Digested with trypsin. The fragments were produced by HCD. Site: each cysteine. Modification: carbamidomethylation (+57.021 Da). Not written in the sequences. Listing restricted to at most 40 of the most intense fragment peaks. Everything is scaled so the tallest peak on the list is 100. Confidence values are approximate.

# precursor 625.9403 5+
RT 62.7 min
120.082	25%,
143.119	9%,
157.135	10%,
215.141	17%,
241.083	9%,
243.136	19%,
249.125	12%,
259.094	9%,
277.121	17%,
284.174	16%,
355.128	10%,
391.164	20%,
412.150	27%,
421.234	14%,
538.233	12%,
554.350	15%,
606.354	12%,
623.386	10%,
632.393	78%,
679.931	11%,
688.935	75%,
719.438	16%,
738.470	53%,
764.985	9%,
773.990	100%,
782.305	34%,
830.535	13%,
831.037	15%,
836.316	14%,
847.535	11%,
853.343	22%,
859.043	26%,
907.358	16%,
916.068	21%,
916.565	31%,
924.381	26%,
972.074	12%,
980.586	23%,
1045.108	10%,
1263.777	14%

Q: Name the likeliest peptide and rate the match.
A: FENFEDAALEENGLAVIGVFLKLGKHHK
Probability: 99%

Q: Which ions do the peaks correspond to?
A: 120.082 imm(F); 215.141 internal LE-CO; 241.083 internal EE-H2O; 243.136 internal LE; 249.125 a2; 259.094 internal EE; 277.121 b2; 284.174 y2; 391.164 b3; 421.234 y3; 538.233 b4; 554.350 y9 2+; 606.354 y5; 632.393 y11 2+; 688.935 y12 2+; 719.438 y6; 738.470 y13 2+; 773.990 y14 2+; 782.305 b6; 830.535 y15 2+; 831.037 y15 2+ 13C; 836.316 b7-NH3; 847.535 y7; 853.343 b7; 859.043 y16 2+; 907.358 b8-NH3; 916.068 y17 2+; 916.565 y17 2+ 13C; 924.381 b8; 972.074 y18-NH3 2+; 980.586 y18 2+; 1045.108 y19 2+; 1263.777 y11

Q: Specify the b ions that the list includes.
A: b2, b3, b4, b6, b7 and b8.